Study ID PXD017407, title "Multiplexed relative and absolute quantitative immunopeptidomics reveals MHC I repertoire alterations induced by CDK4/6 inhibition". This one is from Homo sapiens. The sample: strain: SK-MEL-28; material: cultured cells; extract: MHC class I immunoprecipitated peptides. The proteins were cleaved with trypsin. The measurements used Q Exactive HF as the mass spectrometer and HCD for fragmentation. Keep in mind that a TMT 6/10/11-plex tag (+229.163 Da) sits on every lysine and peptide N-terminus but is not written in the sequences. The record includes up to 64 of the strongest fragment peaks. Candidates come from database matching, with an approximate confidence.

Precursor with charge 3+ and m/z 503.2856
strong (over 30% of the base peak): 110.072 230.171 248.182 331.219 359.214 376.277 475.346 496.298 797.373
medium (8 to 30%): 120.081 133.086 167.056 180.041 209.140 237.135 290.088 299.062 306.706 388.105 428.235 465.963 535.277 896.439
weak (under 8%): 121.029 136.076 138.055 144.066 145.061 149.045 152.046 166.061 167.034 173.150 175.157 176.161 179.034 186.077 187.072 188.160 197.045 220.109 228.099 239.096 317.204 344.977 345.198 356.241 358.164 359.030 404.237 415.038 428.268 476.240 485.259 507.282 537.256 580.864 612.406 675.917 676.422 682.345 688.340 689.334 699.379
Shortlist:
- SSMFDVHVK: 99%
PTMs: only the fixed ones | Chemical formula: C62[13C]8H112N14[15N]2O18S | Explained intensity: 41% | Backbone bonds with an ion: 8 of 8 | Precursor neutral mass: 1506.835 Da | Specificity: one end was not made by the enzyme
Fragment ions: 110.07: immonium H, 120.08: immonium F, 230.17: cleaved tag, 306.71: y3^2, 317.20: b1, 356.24: y4^2, 376.28: y1, 404.24: b2, 475.35: y2, 507.28: a3, 535.28: b3, 612.41: y3, 682.35: b4, 797.37: b5, 896.44: b6